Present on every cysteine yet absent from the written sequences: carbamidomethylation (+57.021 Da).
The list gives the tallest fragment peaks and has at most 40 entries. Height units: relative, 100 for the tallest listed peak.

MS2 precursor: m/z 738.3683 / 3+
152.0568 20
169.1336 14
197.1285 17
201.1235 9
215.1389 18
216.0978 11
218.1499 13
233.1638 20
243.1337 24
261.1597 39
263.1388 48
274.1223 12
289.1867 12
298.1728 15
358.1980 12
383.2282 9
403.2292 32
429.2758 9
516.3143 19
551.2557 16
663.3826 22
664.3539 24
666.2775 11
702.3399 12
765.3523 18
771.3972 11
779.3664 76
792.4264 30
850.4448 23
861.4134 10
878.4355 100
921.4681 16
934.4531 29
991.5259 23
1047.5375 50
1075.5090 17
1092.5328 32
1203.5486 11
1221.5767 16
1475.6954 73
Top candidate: LGEHNIN(+0.98)VLEGNEQFVNSAK (0.60) / LGEHNIDVLEGGEQFIDAEK (0.25)
Precursor neutral mass: 2212.083 Da
What each peak is (first sequence): y2-NH3 201.1235 | y2 218.1499 | b5 551.2557 | b7 779.3664 | a8 850.4448 | b8-NH3 861.4134 | b8 878.4355 | b9 991.5259 | y10-H2O 1075.5090

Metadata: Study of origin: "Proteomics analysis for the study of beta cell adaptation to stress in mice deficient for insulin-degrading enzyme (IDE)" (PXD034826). The material is from Mus musculus. Sample details: strain: NOD; material: pancreatic islets. The proteins were cleaved with trypsin. The instrument in this experiment was timsTOF. Fragment peaks have been charge-reduced to 1+ wherever their charge could be determined.